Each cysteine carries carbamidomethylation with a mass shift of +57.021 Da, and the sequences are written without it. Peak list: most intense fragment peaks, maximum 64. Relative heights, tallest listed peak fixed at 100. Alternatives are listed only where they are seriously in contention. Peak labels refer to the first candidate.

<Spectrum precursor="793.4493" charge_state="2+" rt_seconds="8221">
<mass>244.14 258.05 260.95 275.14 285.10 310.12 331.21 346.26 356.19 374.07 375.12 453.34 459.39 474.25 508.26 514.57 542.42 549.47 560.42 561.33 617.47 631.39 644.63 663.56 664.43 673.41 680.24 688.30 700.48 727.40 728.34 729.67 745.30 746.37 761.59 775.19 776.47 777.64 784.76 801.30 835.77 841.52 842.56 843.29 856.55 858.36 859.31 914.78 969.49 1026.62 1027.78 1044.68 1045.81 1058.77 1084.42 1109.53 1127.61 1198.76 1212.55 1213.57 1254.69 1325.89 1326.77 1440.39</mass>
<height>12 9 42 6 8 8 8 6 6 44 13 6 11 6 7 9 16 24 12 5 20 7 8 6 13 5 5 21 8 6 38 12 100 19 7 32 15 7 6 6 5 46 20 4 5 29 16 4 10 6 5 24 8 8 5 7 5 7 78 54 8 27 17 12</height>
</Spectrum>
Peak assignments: y2 (275.14), y4 (459.39), y5 (560.42), y6 (617.47), y7 (688.30), y8 (745.30), y9 (858.36), y10 (1044.68), y12 (1212.55), y13 (1325.89), y13^2 (663.56), b2 (260.95), b3 (374.07), b6 (728.34), b7 (841.52), b9 (969.49), b11 (1127.61), b12 (1198.76), y2-NH3 (258.05), y8-H2O (727.40), y11-H2O^2 (549.47), b3-H2O (356.19), b4-H2O (453.34), b11-H2O (1109.53), a3 (346.26), a6 (700.48), b5 or y5-H2O (542.42), b3 M+1 (375.12), y5 M+1 (561.33), y8 M+1 (746.37), b7 M+1 (842.56), y9 M+1 (859.31), y10 M+1 (1045.81), y12 M+1 (1213.57), y13 M+1 (1326.77)
Peptide call: LM(ox)LPAWLGAGTALQK - secure
Elemental formula: C73H120N18O19S
Monoisotopic mass: 1584.8698 Da
Precursor mass error: +9.0 ppm
Bonds covered: 11 of 14
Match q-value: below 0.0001
From protein: Phosphoenolpyruvate carboxylase (ppc, Q8X743)
Protein's organism: Escherichia coli

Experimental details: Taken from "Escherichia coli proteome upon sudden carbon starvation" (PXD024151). Derived from Escherichia coli. Recorded for this sample: material: cells. The peptides result from digestion with trypsin. The instrument was LTQ Orbitrap Elite, and the fragmentation method was CID. Fragment m/z values are accurate only to about 0.5.